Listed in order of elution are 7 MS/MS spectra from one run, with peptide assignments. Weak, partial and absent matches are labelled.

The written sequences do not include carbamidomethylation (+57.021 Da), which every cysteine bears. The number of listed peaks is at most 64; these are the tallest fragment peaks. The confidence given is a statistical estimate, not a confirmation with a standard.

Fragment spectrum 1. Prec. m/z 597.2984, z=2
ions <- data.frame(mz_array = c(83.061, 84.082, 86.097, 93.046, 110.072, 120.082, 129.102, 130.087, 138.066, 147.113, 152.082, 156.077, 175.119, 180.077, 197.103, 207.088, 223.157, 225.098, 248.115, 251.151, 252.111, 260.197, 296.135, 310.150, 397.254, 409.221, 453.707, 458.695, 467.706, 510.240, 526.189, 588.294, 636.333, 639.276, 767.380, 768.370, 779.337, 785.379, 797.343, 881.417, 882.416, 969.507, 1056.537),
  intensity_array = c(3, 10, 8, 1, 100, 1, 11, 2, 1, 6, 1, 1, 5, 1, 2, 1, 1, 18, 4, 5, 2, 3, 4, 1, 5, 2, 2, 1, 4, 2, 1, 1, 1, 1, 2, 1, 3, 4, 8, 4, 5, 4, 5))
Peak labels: 147.113 (y1 +K), 260.197 (y2 +L), 397.254 (y3 +H), 785.379 (y7), 969.507 (y9 +AI), 1056.537 (y10 +S), 225.098 (b2 +HS), 296.135 (b3 +A), 409.221 (b4 +I), 797.343 (b8), 467.706 (b9²⁺ +H), 129.102 (y1-H2O), 130.087 (y1-NH3), 767.380 (y7-H2O), 207.088 (b2-H2O), 779.337 (b8-H2O), 458.695 (b9-H2O²⁺), 197.103 (a2), 588.294 (prec-H2O²⁺), 223.157 (internal HL-CO), 251.151 (internal HL), 84.082 (imm. K-NH3), 86.097 (imm. L/I), 110.072 (imm. H)
Candidates, best first:
#1 HSAIGESDHLK: firm, 99%

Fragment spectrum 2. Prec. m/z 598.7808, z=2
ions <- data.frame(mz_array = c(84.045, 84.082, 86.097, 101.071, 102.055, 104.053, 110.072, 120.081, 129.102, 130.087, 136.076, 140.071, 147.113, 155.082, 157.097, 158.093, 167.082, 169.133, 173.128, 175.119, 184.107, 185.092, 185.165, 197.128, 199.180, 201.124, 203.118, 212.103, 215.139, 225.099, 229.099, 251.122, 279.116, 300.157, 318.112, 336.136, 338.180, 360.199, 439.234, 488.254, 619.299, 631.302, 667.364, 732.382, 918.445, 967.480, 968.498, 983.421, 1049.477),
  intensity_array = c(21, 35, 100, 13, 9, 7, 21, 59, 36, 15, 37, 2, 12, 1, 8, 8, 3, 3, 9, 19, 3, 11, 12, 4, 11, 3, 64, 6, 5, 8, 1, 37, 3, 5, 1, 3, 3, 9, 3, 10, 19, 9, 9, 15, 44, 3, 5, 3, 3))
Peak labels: 175.119 (y1 +R), 360.199 (y4 +AGG), 488.254 (y5 +Q), 619.299 (y6 +M), 732.382 (y7 +L), 918.445 (y9 +GE), 1049.477 (y10 +M), 279.116 (b2 +FM), 336.136 (b3 +G), 158.093 (y1-NH3), 251.122 (a2), 300.157 (internal GEL), 318.112 (internal MGE), 84.045 (imm. E-H2O), 86.097 (imm. L/I), 101.071 (imm. Q), 102.055 (imm. E), 104.053 (imm. M), 120.081 (imm. F)
Candidates, best first:
#1 FMGELMQAGGR: firm, 99%

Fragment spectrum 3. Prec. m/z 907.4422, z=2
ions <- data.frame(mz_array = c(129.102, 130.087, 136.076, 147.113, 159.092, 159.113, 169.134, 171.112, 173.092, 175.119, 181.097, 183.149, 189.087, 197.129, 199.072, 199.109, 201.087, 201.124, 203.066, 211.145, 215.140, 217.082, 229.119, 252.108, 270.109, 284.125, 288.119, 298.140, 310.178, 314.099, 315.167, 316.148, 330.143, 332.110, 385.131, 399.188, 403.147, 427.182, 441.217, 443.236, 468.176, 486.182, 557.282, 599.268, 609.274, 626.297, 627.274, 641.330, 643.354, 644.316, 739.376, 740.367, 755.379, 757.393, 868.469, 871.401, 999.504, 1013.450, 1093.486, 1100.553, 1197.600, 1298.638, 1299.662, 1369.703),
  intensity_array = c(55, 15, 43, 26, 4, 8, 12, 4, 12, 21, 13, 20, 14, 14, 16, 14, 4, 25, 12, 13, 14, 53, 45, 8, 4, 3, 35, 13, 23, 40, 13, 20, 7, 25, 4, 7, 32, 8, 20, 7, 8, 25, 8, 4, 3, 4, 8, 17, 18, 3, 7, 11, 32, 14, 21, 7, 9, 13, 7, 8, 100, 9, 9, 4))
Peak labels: 147.113 (y1 +K), 310.178 (y2 +Y), 441.217 (y3 +M), 641.330 (y5 +SL), 755.379 (y6 +N), 868.469 (y7 +L), 999.504 (y8 +M), 1100.553 (y9 +T), 1197.600 (y10 +P), 1298.638 (y11 +T), 1369.703 (y12 +A), 229.119 (b2 +ID), 316.148 (b3 +S), 129.102 (y1-H2O), 130.087 (y1-NH3), 298.140 (b3-H2O), 427.182 (b4-H2O), 599.268 (b6-H2O), 201.124 (a2), 171.112 (internal TP-CO), 173.092 (internal AT), 181.097 (internal TP-H2O), 189.087 (internal SE-CO), 199.072 (internal SE-H2O), 199.109 (internal TP), 201.087 (internal EA), 203.066 (internal DS), 217.082 (internal SE), 270.109 (internal SEA-H2O), 288.119 (internal SEA), 314.099 (internal DSE-H2O), 315.167 (internal LNS), 332.110 (internal DSE), 399.188 (internal EATP), 403.147 (internal DSEA), 443.236 (internal PTML), 136.076 (imm. Y)
Candidates, best first:
#1 IDSEATPTMLNSLMYK: firm, 99%

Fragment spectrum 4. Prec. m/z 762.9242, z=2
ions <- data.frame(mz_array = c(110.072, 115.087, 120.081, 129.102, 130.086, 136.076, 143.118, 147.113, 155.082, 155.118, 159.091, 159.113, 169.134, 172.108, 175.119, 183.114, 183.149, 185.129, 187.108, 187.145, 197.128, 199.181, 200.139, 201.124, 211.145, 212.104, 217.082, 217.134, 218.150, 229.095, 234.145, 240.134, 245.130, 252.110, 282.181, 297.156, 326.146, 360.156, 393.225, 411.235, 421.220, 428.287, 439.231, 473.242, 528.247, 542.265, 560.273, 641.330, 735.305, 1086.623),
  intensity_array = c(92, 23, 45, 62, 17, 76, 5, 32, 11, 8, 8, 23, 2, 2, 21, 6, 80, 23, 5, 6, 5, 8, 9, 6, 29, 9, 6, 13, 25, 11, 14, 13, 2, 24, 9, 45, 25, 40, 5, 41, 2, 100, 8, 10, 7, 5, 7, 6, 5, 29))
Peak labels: 147.113 (y1 +K), 218.150 (y2 +A), 428.287 (y4 +PI), 1086.623 (y10), 229.095 (b4), 326.146 (b5 +P), 439.231 (b6 +I), 129.102 (y1-H2O), 130.086 (y1-NH3), 200.139 (y2-H2O), 201.124 (y2-NH3), 421.220 (b6-H2O), 411.235 (a6), 212.104 (internal GGP), 282.181 (internal PIA), 360.156 (internal PFD), 473.242 (internal IPFD), 560.273 (internal PFDLS), 120.081 (imm. F)
Candidates, best first:
#1 GGGGPIPFDLSVPIAK: good, 90%

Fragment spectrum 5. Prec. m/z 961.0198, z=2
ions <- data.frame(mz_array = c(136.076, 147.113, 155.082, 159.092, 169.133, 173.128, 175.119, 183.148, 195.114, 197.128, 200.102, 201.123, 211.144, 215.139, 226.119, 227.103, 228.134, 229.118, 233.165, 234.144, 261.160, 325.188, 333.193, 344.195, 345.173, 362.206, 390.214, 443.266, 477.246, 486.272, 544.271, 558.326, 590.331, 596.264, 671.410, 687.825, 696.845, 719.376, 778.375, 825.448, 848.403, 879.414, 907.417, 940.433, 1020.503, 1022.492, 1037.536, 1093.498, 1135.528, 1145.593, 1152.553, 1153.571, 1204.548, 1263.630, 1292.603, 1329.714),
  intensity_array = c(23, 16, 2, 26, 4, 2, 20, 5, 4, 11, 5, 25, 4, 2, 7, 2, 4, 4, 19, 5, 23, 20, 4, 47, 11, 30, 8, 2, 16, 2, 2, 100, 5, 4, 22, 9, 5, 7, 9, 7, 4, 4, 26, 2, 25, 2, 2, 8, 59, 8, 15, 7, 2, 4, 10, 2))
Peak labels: 147.113 (y1 +K), 234.144 (y2 +S), 558.326 (y5 +PVQ), 671.410 (y6 +L), 1145.593 (y10), 1329.714 (y12 +AI), 261.160 (b2 +FL), 362.206 (b3 +T), 345.173 (y3-NH3), 344.195 (b3-H2O), 443.266 (b4-H2O), 233.165 (a2), 169.133 (internal PV-CO), 173.128 (internal TV-CO), 183.148 (internal LP-CO), 197.128 (internal PV), 201.123 (internal TV), 211.144 (internal LP), 215.139 (internal LT), 228.134 (internal VQ), 325.188 (internal PVQ)
Candidates, best first:
#1 FLTVMAICNTVLPVQSK: tentative, 45%
#2 FLTVMAICNTVIPVQSK: tentative, 45%
Leucine and isoleucine cannot be told apart here.

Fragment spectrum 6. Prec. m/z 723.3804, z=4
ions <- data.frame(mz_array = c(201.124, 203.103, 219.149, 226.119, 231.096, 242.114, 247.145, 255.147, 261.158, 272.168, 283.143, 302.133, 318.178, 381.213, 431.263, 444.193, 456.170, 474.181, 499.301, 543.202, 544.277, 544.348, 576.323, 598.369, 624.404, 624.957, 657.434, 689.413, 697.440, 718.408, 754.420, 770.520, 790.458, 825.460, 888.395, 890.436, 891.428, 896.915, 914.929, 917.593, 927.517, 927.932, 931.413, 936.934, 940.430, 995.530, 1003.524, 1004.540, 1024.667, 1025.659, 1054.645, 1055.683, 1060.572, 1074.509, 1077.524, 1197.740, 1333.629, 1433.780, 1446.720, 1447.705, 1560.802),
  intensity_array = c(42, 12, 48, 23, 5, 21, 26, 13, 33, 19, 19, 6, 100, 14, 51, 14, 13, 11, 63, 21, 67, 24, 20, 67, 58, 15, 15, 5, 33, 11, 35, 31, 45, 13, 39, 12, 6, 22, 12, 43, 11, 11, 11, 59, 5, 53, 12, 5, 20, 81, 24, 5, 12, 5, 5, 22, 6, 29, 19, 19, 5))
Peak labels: 261.158 (y2 +NK), 318.178 (y3 +G), 431.263 (y4 +I), 544.348 (y5 +L), 657.434 (y6 +L), 770.520 (y7 +L), 917.593 (y8 +F), 1054.645 (y9 +H), 1433.780 (y12 +SEY), 995.530 (y18²⁺), 201.124 (b2 +LS), 242.114 (internal PGS), 444.193 (internal PGSMA)
Candidates, best first:
#1 LSDGTEAVKPGSMALSEYHFLLLIGNK: good, 90%

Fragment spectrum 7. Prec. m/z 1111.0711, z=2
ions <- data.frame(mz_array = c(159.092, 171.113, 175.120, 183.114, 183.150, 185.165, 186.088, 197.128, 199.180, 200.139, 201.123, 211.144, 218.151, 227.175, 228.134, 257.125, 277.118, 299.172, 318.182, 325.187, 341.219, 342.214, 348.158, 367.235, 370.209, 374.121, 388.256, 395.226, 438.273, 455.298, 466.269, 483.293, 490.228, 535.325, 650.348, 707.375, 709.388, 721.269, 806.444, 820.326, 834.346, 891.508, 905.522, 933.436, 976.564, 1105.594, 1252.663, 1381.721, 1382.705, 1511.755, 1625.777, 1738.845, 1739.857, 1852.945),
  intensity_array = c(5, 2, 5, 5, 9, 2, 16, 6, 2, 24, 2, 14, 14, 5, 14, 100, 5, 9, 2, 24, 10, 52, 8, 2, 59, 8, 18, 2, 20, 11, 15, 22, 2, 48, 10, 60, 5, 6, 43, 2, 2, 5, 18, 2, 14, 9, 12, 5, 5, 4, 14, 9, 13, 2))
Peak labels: 218.151 (y2 +AK), 388.256 (y4 +GL), 535.325 (y5 +F), 650.348 (y6 +D), 707.375 (y7 +G), 806.444 (y8 +V), 905.522 (y9 +V), 976.564 (y10 +A), 1105.594 (y11 +E), 1252.663 (y12 +F), 1381.721 (y13 +E), 1625.777 (y15 +DE), 1738.845 (y16 +L), 257.125 (b3 +AAN), 370.209 (b4 +I), 483.293 (b5 +L), 200.139 (y2-H2O), 201.123 (y2-NH3), 466.269 (b5-NH3), 342.214 (a4), 455.298 (a5), 171.113 (internal AV), 186.088 (internal AN), 199.180 (internal IL-CO), 227.175 (internal IL), 228.134 (internal NI), 277.118 (internal EF), 299.172 (internal ANI), 318.182 (internal FGL), 341.219 (internal NIL), 348.158 (internal FEA), 374.121 (internal DEE), 1739.857 (y16 iso1)
Candidates, best first:
#1 AANILLDEEFEAVVGDFGLAK: firm, 99%

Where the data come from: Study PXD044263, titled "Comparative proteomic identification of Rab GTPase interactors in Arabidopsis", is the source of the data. The sample is from Arabidopsis thaliana. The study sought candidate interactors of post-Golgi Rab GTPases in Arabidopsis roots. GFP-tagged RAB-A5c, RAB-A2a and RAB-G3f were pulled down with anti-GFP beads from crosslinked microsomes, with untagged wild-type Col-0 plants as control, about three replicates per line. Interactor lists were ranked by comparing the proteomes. Recorded for this sample: strain: Col-0; material: roots; treatment: naphthyl acetic acid; dose: 5 µM; time: 3 days after treatment (17 days growth); medium: 0.3x Murashige and Skoog, 1% sucrose, liquid; extract: anti-GFP co-immunoprecipitation of crosslinked microsomes. For digestion, trypsin was used. The data come from Q Exactive.